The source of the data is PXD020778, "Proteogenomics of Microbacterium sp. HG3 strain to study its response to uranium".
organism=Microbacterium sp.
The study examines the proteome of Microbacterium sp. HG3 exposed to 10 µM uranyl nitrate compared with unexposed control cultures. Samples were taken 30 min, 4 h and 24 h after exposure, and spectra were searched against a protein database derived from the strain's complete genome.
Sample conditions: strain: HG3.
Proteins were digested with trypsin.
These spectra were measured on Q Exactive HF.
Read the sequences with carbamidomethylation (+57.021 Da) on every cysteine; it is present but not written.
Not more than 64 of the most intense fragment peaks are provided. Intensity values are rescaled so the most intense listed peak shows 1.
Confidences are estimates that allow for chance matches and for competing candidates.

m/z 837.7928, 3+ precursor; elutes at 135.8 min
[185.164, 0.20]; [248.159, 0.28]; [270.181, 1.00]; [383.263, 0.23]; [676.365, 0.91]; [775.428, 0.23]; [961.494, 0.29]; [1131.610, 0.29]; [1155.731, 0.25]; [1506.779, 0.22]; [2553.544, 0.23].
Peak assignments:
y2 +TK 248.159
y7 676.365
y8 +V 775.428
y10 +DA 961.494
y12 +AV 1131.610
b3 +AVV 270.181
b4 +I 383.263
Possible identities: {"AVVILDEAAATALAAAVDAVGTGNVTK": "90%"}
Modifications: none | Formula: C109H187N29O38 | Calculated mass: 2510.3592 Da | Bonds covered: 7 of 26 | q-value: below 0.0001 | Order not fixed by the main ion series: A1-V3, L5-A15, A16-V17, D18-A19, G21-V25, T26-K27